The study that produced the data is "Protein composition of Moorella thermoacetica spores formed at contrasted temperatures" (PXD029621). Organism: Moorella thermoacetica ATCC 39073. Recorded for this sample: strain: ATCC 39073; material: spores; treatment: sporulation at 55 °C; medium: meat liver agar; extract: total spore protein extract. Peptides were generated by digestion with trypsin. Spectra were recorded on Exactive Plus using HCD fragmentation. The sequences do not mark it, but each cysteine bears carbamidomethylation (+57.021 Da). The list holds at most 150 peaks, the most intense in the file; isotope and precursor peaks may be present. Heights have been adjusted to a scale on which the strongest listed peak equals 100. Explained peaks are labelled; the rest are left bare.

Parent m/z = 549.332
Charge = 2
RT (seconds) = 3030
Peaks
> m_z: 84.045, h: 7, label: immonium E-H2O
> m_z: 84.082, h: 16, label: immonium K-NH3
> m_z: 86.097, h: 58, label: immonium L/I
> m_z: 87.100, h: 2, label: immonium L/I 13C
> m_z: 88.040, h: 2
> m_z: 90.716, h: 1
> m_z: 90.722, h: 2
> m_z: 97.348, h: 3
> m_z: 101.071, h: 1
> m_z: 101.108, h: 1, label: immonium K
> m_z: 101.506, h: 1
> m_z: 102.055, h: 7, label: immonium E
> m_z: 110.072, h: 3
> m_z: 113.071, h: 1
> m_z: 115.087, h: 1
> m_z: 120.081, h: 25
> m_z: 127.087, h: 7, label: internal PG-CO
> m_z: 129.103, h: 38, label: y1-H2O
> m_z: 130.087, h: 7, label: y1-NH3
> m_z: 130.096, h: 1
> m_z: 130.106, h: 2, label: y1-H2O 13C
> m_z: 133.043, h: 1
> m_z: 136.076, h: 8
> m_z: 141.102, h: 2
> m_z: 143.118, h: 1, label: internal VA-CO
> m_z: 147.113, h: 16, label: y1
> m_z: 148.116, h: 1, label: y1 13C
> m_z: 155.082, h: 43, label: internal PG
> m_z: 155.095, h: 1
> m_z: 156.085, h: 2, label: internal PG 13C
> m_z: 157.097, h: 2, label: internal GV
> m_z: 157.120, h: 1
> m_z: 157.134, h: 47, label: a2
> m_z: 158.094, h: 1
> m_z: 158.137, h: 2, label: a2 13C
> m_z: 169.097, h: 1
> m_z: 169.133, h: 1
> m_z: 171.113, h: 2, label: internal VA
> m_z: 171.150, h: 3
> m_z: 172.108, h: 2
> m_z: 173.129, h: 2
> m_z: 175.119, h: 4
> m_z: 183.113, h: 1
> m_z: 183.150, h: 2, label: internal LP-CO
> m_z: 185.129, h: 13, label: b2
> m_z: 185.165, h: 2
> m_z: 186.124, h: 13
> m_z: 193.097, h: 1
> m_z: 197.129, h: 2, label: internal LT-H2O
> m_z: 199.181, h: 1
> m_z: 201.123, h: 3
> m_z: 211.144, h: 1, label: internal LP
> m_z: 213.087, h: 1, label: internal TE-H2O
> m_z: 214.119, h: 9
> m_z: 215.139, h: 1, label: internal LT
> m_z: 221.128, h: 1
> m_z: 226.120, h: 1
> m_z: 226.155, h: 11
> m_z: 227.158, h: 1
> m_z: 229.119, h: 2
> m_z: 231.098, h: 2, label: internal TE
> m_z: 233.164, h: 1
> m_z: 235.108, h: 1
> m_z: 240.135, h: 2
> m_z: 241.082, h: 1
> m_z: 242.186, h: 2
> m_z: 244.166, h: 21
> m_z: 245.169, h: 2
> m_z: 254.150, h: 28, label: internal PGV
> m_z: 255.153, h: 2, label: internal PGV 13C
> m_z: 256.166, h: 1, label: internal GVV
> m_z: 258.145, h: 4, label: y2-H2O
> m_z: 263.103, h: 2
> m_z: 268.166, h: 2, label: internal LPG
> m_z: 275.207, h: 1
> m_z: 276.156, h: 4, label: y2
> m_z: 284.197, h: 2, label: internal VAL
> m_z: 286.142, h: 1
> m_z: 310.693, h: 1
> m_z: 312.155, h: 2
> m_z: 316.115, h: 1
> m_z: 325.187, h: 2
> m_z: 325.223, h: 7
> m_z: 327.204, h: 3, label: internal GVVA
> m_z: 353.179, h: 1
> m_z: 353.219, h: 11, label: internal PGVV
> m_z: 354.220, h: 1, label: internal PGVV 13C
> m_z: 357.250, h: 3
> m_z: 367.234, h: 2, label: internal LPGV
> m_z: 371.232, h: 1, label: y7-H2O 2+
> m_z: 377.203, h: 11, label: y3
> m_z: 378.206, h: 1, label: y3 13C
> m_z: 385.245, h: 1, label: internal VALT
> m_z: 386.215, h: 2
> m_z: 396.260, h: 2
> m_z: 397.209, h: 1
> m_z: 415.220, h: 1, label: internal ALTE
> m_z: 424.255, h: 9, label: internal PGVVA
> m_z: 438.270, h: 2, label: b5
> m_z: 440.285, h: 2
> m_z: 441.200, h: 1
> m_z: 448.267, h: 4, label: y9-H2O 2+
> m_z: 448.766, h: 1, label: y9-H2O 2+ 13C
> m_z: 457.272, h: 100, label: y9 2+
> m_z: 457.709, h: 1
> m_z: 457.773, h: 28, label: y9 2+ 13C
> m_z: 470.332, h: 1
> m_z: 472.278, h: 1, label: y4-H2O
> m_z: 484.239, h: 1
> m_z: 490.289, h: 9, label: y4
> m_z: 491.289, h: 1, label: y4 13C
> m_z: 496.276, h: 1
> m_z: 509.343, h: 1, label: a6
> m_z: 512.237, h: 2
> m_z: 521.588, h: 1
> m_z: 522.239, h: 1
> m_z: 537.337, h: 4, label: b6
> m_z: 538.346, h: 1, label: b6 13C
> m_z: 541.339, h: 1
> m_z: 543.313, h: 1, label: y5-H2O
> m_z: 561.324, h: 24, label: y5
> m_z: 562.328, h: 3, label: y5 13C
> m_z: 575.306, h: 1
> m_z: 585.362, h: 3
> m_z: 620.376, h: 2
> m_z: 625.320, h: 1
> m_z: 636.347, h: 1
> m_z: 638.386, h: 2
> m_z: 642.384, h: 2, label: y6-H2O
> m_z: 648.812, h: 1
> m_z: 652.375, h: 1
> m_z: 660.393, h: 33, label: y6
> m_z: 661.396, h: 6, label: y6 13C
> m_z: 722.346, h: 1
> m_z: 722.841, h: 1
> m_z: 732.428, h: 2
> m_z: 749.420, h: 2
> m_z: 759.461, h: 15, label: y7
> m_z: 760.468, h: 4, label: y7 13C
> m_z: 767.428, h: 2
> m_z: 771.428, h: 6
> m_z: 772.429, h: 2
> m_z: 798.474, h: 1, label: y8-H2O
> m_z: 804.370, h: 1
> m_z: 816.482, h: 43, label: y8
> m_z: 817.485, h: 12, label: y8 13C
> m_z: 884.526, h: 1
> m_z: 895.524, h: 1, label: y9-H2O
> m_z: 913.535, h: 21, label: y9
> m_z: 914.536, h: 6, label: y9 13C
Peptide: ALPGVVALTEK
ID confidence: 99%
Explained intensity: 78% | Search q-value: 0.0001 | Order taken from the database: A1-L2